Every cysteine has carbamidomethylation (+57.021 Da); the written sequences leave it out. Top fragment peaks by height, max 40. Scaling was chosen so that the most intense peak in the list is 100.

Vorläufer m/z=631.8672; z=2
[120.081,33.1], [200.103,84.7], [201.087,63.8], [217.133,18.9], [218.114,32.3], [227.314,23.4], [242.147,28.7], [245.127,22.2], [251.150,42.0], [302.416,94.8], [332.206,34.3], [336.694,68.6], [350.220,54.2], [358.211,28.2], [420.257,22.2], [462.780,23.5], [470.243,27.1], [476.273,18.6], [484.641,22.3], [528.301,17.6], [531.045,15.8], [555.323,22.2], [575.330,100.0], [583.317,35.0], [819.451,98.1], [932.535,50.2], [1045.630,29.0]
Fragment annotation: 120.08 F immonium, 200.10 y(2)-H2O, 201.09 y(2)-NH3, 217.13 int. PF-CO, 218.11 y(2), 245.13 int. PF, 251.15 b(2), 332.21 b(3)-H2O, 336.69 b(7)²⁺, 350.22 b(3), 358.21 int. PFL, 470.24 int. PGAPF, 575.33 b(6), 819.45 b(8), 932.54 b(9)
Peptide call: HLVPGAPFLLQA 99%
Mods: none | Theoretical neutral mass: 1261.7183 Da | Bonds covered: 7 of 11 | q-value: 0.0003

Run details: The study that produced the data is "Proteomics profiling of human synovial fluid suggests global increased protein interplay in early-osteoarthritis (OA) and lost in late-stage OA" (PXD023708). The biological source of the sample is Homo sapiens. Sample details: material: synovial fluid; clinical group: knee osteoarthritis. The protease used was trypsin. The mass spectrometer used was Q Exactive HF-X, with HCD as the fragmentation method.